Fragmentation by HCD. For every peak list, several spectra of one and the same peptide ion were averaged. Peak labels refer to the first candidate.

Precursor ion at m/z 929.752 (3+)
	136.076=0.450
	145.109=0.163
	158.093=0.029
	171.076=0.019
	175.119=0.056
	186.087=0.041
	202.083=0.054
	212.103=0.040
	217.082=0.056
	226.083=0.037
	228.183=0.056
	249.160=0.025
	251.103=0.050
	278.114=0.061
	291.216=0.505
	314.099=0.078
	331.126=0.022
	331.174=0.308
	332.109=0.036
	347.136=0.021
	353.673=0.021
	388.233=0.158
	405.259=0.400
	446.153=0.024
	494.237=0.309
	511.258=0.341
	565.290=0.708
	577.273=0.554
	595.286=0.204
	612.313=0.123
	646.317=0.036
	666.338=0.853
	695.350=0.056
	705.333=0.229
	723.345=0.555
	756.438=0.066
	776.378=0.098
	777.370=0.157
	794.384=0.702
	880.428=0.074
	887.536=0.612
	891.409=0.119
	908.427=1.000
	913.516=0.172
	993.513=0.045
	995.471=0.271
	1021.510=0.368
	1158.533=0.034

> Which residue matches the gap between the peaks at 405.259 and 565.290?
The separation is 160.031, consistent with cysteine (C) with carbamidomethylation at residue mass 160.031.

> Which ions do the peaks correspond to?
908.427 [b7]; 666.338 [y4]; 565.290 [y3]; 794.384 [b6]; 723.345 [b5]; 577.273 [b4-18]; 291.216 [y1]; 136.076 [Y immonium]; 405.259 [y2]; 1021.510 [b8]; 494.237 [b3]; 331.174 [b2]; 995.471 [y7]; 705.333 [b5-18]; 595.286 [b4]; 145.109 [cleaved tag]; 388.233 [y2-17]; 776.378 [b6-18]; 314.099 [internal SED-18]; 880.428 [a7]; 278.114 [internal YN]; 695.350 [a5]; 217.082 [internal SE]; 202.083 [internal NS]; 251.103 [internal YS]; 993.513 [a8]; 186.087 [internal AN]; 332.109 [internal SED]; 1158.533 [y8]; 158.093 [internal AN-28]; 446.153 [internal NSED]; 331.126 [internal NSE]

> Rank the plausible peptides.
#1 [+144.1021]-ADYTQANLYNSEDYSNQTC[+57.0215]NK[+144.1021] (0.99)

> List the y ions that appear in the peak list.
y1, y2, y3, y4, y7 and y8.

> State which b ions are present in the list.
b2, b3, b4, b5, b6, b7 and b8.